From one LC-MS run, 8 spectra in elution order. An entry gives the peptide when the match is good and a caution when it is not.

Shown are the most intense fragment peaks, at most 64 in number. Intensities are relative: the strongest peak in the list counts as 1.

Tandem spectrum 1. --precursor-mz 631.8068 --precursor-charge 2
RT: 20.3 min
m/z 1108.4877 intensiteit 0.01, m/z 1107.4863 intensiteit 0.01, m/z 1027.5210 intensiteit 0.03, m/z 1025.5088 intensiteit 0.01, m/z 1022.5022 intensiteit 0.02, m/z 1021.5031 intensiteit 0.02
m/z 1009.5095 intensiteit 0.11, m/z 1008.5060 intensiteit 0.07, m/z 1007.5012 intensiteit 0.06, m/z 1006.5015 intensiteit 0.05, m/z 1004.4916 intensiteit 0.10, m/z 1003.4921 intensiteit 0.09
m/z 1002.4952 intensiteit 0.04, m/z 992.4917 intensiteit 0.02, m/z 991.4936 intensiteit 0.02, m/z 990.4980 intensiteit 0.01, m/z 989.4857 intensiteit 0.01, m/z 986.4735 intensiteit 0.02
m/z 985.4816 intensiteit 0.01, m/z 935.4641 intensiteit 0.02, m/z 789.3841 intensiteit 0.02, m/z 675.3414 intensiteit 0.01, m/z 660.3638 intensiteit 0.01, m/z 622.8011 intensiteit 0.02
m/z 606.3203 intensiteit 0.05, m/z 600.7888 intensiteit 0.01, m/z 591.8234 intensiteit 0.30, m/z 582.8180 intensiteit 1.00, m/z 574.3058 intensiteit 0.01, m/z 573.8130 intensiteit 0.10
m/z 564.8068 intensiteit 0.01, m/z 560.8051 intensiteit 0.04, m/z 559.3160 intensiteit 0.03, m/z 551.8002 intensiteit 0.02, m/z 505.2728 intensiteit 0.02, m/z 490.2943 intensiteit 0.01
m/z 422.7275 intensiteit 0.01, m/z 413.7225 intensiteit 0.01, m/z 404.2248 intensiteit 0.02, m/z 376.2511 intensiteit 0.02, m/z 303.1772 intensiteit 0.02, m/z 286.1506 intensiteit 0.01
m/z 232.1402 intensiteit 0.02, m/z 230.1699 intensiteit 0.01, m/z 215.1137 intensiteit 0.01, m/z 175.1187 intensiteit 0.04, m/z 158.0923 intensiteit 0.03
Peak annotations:
175.1187,y1 +R
232.1402,y2 +G
303.1772,y3 +A
404.2248,y4 +T
505.2728,y5 +T
606.3203,y6 +T
376.2511,b1 +[+304.2071]-A
490.2943,b2 +N
158.0923,y1-NH3
215.1137,y2-NH3
286.1506,y3-NH3
675.3414,y7-H3PO4
789.3841,y8-H3PO4
559.3160,b3-H3PO4
660.3638,b4-H3PO4
582.8180,precursor-H3PO4(2+)
622.8011,precursor-H2O(2+)
Putative peptide: [+304.2071]-ANS[+79.9663]TTTAGR
Certainty: near certain, 99%

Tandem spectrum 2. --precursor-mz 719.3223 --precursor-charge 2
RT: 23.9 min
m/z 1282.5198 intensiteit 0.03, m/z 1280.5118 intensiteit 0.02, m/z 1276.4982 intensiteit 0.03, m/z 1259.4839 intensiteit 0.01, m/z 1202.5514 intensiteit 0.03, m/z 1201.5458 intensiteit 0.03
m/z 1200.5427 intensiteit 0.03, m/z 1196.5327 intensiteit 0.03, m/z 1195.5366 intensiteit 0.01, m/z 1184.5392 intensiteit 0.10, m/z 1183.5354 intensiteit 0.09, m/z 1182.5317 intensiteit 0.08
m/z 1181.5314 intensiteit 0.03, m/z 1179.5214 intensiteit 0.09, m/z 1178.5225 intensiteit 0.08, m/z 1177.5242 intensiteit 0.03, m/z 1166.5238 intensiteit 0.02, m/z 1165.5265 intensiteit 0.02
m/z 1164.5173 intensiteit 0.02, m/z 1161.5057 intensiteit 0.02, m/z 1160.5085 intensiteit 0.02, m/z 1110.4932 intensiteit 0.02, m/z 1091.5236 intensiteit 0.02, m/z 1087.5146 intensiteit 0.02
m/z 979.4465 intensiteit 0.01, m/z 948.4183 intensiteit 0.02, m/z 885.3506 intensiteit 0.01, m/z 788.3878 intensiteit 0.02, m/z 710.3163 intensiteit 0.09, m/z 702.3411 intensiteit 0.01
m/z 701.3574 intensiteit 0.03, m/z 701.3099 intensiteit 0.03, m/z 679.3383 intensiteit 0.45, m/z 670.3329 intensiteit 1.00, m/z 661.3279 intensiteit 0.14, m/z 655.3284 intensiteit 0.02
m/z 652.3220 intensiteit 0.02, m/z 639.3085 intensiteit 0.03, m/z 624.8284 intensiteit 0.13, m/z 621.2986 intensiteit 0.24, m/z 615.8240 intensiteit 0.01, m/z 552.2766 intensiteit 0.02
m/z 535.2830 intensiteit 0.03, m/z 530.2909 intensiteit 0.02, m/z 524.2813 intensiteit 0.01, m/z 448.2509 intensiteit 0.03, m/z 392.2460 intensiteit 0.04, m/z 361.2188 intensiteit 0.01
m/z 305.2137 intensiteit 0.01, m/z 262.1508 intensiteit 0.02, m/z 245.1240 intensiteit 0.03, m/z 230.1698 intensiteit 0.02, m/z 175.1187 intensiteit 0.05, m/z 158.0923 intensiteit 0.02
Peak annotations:
175.1187,y1 +R
262.1508,y2 +S
361.2188,y3 +V
448.2509,y4 +S
535.2830,y5 +S
392.2460,b1 +[+304.2071]-S
552.2766,b2 +C[+57.0215]
158.0923,y1-NH3
245.1240,y2-NH3
701.3574,y7-H2O
702.3411,y7-NH3
788.3878,y8-H3PO4
948.4183,y9-H3PO4
621.2986,b3-H3PO4
885.3506,b5-H2O
979.4465,b7-H3PO4
524.2813,a2
670.3329,precursor-H3PO4(2+)
710.3163,precursor-H2O(2+)
305.2137,whole tag
Putative peptide: [+304.2071]-SC[+57.0215]S[+79.9663]PSSSVSR
Certainty: likely, 80%
Could also be: [+304.2071]-SC[+57.0215]SPS[+79.9663]SSVSR (long shot, 20%)
The site of the modification is ambiguous.

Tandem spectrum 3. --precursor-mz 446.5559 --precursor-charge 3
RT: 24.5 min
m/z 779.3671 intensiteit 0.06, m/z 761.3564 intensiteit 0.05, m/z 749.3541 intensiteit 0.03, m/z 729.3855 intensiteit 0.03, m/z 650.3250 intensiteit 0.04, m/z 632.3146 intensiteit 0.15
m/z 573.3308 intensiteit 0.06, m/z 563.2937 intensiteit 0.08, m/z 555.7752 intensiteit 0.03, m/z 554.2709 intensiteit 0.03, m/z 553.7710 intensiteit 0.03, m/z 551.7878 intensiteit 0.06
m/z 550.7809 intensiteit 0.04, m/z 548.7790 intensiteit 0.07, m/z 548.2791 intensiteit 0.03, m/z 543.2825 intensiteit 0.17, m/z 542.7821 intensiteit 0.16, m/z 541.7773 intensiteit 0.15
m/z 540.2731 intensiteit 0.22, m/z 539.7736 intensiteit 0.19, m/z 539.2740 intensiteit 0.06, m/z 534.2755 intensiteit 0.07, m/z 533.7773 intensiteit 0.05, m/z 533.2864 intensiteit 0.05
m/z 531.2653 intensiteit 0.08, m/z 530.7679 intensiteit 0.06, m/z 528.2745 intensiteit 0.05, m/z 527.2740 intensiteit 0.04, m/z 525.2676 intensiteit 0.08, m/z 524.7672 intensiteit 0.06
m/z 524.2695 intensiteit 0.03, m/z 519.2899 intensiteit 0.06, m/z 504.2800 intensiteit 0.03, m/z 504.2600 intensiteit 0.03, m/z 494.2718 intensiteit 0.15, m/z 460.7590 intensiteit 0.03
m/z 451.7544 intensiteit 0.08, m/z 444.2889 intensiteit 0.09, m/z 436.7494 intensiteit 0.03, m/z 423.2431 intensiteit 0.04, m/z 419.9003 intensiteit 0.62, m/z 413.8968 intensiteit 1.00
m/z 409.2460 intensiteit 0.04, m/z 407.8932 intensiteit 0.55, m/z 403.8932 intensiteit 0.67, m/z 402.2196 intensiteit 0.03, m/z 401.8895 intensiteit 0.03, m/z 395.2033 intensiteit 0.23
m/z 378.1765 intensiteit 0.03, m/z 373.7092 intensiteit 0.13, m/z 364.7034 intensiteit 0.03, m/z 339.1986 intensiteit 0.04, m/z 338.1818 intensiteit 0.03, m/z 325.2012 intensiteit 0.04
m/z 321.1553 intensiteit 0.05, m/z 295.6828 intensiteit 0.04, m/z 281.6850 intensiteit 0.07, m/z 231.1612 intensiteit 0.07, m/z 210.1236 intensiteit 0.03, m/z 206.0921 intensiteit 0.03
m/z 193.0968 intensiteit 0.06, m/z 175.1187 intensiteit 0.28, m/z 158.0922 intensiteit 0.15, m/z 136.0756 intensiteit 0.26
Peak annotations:
175.1187,y1 +R
338.1818,y2 +Y
395.2033,y3 +G
494.2718,y4 +V
231.1612,b1(2+) +[+304.2071]-R
295.6828,b2(2+) +E
339.1986,b3(2+) +S
158.0922,y1-NH3
321.1553,y2-NH3
378.1765,y3-NH3
563.2937,y5-H3PO4
650.3250,y6-H3PO4
779.3671,y7-H3PO4
573.3308,b2-NH3
373.7092,b4-H3PO4(2+)
423.2431,b5-H3PO4(2+)
451.7544,b6-H3PO4(2+)
533.2864,b7-H3PO4(2+)
413.8968,precursor-H3PO4(3+)
136.0756,imm. Y
Putative peptide: [+304.2071]-RESS[+79.9663]VGYR
Certainty: near certain, 98%

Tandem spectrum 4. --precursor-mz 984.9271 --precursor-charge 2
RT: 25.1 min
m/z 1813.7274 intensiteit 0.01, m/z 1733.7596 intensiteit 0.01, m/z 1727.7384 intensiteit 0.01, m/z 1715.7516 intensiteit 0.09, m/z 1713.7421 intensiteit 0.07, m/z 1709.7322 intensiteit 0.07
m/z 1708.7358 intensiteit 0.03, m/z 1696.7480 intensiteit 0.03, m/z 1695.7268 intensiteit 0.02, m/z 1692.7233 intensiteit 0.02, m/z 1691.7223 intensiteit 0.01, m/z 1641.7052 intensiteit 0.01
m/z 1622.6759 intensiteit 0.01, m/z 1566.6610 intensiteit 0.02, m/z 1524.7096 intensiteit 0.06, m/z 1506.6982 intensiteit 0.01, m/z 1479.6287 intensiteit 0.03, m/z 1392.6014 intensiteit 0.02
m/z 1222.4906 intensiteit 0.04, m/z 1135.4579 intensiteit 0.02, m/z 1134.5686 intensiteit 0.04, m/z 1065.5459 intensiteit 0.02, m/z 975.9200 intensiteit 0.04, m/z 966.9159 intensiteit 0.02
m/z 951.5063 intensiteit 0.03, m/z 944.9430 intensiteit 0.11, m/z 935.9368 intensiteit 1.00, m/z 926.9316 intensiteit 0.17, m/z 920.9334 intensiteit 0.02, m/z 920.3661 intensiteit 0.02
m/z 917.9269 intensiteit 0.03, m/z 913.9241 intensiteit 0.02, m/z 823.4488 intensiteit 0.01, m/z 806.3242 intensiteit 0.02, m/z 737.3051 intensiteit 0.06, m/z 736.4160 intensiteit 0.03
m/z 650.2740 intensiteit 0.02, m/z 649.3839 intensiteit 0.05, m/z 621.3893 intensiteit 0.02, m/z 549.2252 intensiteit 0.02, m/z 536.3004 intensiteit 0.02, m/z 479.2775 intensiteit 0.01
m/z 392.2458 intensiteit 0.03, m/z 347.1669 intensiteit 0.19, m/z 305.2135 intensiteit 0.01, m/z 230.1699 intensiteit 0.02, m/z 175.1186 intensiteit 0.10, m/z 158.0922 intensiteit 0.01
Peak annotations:
175.1186,y1 +R
347.1669,y3 +GD
549.2252,y5 +SD
650.2740,y6 +T
737.3051,y7 +S
392.2458,b1 +[+304.2071]-S
479.2775,b2 +S
536.3004,b3 +G
649.3839,b4 +I
736.4160,b5 +S
823.4488,b6 +S
951.5063,b7 +Q
1065.5459,b8 +N
1622.6759,b13
158.0922,y1-NH3
806.3242,y8-H3PO4
920.3661,y9-H3PO4
1135.4579,y11-H3PO4
1222.4906,y12-H3PO4
1392.6014,y14-H3PO4
1479.6287,y15-H3PO4
1134.5686,b9-H3PO4
1524.7096,b13-H3PO4
1696.7480,b15-H3PO4
621.3893,a4
935.9368,precursor-H3PO4(2+)
975.9200,precursor-H2O(2+)
305.2135,whole tag
Putative peptide: [+304.2071]-SSGISSQNS[+79.9663]STSDGDR
Certainty: near certain, 98%

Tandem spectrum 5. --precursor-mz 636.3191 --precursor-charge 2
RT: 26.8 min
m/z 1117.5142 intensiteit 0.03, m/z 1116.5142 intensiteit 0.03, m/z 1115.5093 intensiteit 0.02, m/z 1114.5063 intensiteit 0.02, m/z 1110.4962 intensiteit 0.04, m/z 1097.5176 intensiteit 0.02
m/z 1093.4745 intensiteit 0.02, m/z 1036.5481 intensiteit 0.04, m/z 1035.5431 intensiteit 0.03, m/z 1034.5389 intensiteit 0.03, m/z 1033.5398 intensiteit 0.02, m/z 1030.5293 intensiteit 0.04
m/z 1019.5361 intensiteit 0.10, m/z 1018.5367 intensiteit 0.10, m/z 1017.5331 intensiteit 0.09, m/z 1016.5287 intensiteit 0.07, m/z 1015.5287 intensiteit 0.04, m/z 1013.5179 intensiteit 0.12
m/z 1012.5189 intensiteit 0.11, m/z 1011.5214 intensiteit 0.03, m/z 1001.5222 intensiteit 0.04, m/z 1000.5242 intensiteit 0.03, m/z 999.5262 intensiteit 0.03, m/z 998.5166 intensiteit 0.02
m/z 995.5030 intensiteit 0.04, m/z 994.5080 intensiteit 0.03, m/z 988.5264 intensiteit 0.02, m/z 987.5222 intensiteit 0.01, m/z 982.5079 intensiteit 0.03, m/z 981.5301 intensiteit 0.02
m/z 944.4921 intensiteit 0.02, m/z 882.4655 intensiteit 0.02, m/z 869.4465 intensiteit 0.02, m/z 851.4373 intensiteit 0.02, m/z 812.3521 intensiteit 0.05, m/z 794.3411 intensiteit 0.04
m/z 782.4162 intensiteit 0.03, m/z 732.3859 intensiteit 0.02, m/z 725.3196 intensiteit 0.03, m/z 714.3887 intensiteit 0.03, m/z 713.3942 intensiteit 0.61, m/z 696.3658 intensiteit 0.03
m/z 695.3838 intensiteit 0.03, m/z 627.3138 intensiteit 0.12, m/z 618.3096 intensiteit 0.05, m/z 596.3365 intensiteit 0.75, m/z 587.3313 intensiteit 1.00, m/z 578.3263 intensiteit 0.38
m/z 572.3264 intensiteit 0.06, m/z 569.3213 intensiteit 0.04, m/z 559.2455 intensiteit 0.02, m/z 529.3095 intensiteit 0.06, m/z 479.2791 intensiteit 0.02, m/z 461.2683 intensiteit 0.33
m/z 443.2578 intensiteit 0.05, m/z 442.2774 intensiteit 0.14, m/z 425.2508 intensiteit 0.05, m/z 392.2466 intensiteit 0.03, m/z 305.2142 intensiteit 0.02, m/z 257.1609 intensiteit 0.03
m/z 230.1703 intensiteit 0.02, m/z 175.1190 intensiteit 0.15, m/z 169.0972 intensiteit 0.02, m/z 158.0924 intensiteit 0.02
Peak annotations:
175.1190,y1 +R
442.2774,y4 +PAV
529.3095,y5 +S
713.3942,y7 +PS
392.2466,b1 +[+304.2071]-S
559.2455,b2 +S[+79.9663]
1097.5176,b8
158.0924,y1-NH3
257.1609,y2-NH3
425.2508,y4-NH3
695.3838,y7-H2O
696.3658,y7-NH3
782.4162,y8-H3PO4
461.2683,b2-H3PO4
725.3196,b4-H2O
732.3859,b5-H3PO4
812.3521,b5-H2O
587.3313,precursor-H3PO4(2+)
627.3138,precursor-H2O(2+)
169.0972,internal PA
305.2142,whole tag
Putative peptide: [+304.2071]-SS[+79.9663]PSSPAVR
Certainty: near certain, 99%

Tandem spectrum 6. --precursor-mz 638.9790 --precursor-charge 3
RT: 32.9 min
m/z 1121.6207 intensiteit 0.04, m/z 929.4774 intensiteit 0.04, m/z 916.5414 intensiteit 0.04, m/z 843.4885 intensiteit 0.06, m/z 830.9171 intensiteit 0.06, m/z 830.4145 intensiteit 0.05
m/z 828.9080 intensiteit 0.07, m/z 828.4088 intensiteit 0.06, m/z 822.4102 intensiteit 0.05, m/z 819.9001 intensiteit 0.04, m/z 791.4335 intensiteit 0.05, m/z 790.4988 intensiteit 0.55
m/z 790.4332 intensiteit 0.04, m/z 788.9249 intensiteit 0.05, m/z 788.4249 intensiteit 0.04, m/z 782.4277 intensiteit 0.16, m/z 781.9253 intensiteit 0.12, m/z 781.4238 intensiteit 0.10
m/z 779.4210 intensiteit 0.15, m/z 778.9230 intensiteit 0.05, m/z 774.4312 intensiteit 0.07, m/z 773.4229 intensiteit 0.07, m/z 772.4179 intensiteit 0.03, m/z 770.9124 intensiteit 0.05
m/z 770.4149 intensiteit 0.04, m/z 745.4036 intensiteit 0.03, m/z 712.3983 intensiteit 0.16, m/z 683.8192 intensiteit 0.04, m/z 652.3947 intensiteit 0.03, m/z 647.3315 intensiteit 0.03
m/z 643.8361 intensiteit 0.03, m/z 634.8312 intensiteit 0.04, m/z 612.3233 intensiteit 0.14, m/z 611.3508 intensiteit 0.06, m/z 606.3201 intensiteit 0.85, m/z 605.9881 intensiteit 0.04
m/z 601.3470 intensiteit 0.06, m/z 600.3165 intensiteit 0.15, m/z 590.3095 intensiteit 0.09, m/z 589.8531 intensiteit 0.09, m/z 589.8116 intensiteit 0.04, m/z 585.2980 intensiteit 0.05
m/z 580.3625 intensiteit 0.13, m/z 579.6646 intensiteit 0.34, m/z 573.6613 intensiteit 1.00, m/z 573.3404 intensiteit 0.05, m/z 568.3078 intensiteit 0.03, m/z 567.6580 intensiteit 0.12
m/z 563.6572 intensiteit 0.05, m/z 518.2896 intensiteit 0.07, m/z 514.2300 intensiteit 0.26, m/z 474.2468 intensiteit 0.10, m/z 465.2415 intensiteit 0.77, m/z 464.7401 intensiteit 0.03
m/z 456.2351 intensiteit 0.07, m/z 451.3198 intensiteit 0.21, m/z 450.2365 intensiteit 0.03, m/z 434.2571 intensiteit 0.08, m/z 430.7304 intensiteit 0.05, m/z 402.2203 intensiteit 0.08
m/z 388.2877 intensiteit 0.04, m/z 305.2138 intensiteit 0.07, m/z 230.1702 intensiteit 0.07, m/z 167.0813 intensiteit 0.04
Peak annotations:
451.3198,y1 +K[+304.2071]
580.3625,y2 +E
790.4988,y4 +PI
916.5414,y6-H3PO4
601.3470,y8-H3PO4(2+)
518.2896,b3-H3PO4
647.3315,b4-H3PO4
402.2203,b5-H3PO4(2+)
430.7304,b6-H3PO4(2+)
514.2300,b7-H3PO4(2+)
683.8192,b10-H3PO4(2+)
606.3201,precursor-H3PO4(3+)
305.2138,whole tag
Putative peptide: [+304.2071]-GSS[+79.9663]ERGS[+79.9663]PIEK[+304.2071]
Certainty: likely, 70%
Could also be: [+304.2071]-GS[+79.9663]SERGS[+79.9663]PIEK[+304.2071] (long shot, 30%)
The site of the modification is ambiguous.

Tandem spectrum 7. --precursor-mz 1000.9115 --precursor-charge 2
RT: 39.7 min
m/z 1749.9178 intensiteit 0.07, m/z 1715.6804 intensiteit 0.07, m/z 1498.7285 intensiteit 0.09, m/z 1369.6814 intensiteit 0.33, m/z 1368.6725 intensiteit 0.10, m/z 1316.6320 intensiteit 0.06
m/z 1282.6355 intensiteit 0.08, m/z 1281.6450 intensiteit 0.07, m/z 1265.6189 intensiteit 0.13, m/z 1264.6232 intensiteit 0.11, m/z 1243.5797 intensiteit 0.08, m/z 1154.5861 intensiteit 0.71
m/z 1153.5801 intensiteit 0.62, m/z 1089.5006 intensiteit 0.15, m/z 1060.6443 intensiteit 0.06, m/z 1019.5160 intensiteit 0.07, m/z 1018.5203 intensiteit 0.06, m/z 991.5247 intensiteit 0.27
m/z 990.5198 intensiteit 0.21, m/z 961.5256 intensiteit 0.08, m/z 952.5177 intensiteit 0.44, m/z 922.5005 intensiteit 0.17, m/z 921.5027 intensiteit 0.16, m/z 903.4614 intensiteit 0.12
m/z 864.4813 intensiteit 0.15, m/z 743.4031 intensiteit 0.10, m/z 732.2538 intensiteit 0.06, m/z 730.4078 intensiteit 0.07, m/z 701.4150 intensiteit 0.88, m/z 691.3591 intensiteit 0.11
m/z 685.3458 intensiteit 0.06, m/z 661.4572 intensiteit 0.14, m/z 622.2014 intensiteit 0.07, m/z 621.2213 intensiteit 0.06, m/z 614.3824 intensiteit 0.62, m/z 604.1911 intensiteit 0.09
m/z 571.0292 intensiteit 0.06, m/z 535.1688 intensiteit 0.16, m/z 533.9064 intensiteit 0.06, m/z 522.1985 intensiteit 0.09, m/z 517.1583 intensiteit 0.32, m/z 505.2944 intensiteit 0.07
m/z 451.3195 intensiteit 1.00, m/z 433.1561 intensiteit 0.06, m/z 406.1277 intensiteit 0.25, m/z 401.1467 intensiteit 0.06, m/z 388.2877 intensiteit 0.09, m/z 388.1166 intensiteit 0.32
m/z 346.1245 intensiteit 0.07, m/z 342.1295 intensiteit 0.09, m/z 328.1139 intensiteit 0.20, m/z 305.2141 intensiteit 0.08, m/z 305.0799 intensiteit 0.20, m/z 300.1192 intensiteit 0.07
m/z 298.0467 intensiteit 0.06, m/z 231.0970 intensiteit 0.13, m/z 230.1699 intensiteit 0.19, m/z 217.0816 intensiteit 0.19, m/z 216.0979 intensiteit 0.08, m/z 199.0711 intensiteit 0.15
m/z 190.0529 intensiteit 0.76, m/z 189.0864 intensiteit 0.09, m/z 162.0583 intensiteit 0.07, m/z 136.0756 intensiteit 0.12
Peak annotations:
451.3195,y1 +K[+304.2071]
614.3824,y2 +Y
701.4150,y3 +S
864.4813,y4 +Y
921.5027,y5 +G
190.0529,b1 +[+42.0106]-M[+15.9949]
305.0799,b2 +D
406.1277,b3 +T
535.1688,b4 +E
622.2014,b5 +S
990.5198,y6-H3PO4
1153.5801,y7-H3PO4
1281.6450,y8-H3PO4
1368.6725,y9-H3PO4
342.1295,b3-CH4SO
388.1166,b3-H2O
517.1583,b4-H2O
604.1911,b5-H2O
732.2538,b6-H2O
162.0583,a1
189.0864,internal DT-CO
199.0711,internal DT-H2O
216.0979,internal SQ
217.0816,internal DT
231.0970,internal TE
328.1139,internal DTE-H2O
346.1245,internal DTE
433.1561,internal DTES
136.0756,imm. Y
305.2141,whole tag
922.5005,y5 isotope
991.5247,y6-H3PO4 isotope
1154.5861,y7-H3PO4 isotope
Putative peptide: [+42.0106]-M[+15.9949]DTESQYS[+79.9663]GYSYK[+304.2071]
Certainty: near certain, 99%

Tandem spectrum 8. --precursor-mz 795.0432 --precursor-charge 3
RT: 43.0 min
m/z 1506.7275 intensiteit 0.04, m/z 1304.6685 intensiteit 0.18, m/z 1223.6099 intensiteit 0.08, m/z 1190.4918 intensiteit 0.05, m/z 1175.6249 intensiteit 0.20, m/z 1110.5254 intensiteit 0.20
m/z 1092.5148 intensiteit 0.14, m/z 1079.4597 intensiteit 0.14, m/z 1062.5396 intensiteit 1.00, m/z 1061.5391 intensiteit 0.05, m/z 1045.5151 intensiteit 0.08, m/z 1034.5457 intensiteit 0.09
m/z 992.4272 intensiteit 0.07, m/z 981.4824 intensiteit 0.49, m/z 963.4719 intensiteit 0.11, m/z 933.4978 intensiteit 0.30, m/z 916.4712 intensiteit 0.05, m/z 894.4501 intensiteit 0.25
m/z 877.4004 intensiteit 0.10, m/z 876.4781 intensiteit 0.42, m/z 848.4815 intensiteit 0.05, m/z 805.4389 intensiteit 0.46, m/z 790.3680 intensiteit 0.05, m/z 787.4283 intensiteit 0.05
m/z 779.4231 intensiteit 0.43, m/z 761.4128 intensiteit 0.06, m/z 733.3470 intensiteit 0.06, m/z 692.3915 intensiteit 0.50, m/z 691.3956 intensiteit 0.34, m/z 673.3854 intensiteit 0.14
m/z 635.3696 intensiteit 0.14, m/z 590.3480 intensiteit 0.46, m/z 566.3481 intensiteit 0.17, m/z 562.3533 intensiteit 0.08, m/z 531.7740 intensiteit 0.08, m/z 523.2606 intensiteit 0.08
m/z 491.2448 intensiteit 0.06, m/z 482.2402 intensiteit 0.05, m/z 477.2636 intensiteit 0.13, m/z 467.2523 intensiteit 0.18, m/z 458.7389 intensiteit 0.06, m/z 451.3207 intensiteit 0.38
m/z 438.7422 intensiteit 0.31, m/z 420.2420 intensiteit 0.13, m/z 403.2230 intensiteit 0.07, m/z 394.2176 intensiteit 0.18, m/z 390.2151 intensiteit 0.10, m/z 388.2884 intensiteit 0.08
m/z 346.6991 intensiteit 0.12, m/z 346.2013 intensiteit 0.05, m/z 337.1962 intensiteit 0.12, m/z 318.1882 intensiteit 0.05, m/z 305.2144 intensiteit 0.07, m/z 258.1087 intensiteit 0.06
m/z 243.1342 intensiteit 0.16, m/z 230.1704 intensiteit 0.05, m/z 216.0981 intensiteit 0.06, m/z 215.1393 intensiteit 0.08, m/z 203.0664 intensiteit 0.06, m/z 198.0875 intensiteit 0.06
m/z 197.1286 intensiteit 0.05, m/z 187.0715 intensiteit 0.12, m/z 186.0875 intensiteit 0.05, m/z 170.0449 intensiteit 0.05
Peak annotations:
451.3207,y1 +K[+304.2071]
566.3481,y2 +D
733.3470,y3 +S[+79.9663]
790.3680,y4 +G
877.4004,y5 +S
992.4272,y6 +D
1079.4597,y7 +S
420.2420,b1 +[+304.2071]-D
477.2636,b2 +G
590.3480,b3 +L
691.3956,b4 +T
805.4389,b5 +N
876.4781,b6 +A
933.4978,b7 +G
1062.5396,b8 +E
1175.6249,b9 +L
1304.6685,b10 +E
1506.7275,b12 +SD
635.3696,y3-H3PO4
318.1882,y3-H3PO4(2+)
692.3915,y4-H3PO4
346.6991,y4-H3PO4(2+)
779.4231,y5-H3PO4
390.2151,y5-H3PO4(2+)
894.4501,y6-H3PO4
981.4824,y7-H3PO4
491.2448,y7-H3PO4(2+)
1110.5254,y8-H3PO4
1190.4918,y8-H2O
1223.6099,y9-H3PO4
673.3854,b4-H2O
787.4283,b5-H2O
916.4712,b7-NH3
1045.5151,b8-NH3
562.3533,a3
848.4815,a6
1034.5457,a8
186.0875,internal NA
187.0715,internal GE
197.1286,internal LT-H2O
198.0875,internal TN-H2O
203.0664,internal SD
215.1393,internal LT
216.0981,internal TN
243.1342,internal EL
258.1087,internal AGE
305.2144,whole tag
Putative peptide: [+304.2071]-DGLTNAGELESDSGS[+79.9663]DK[+304.2071]
Certainty: near certain, 99%

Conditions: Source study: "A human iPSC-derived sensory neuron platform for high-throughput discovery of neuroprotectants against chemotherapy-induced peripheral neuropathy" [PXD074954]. The analysed material came from Homo sapiens. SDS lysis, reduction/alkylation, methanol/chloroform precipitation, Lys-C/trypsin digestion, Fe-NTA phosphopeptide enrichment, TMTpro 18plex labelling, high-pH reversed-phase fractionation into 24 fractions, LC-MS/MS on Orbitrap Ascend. Sample conditions: run type: fraction series; extract: Fe-NTA phosphopeptide enrichment; fraction: 19. Digestion was done with trypsin. MS instrument: Orbitrap Ascend | fragmentation: HCD.